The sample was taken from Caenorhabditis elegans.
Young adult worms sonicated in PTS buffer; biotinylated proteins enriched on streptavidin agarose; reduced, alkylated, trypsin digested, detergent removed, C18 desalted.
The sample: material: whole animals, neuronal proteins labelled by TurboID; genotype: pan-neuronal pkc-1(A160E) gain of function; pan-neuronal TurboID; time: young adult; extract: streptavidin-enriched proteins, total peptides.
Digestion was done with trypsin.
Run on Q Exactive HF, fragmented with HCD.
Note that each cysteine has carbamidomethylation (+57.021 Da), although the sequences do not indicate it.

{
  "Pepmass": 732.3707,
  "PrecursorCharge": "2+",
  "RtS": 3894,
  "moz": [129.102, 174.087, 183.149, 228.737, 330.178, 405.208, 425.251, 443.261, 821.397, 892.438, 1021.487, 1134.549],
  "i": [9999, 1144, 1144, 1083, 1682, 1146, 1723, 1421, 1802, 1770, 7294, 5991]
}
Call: NSKLEASTIDTER
Confidence: 90%
Molecular formula: C59H102N18O25
Explained intensity: 66%
Bonds covered: 5 of 12
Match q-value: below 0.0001
Organism: Caenorhabditis elegans
Neutral mass: 1462.727 Da
Order taken from the database: N1-K3, S7-D10, T11-R13
Peak identities:
174.087 a2
330.178 b3
405.208 y3
425.251 b4-H2O
443.261 b4
821.397 y7
892.438 y8
1021.487 y9
1134.549 y10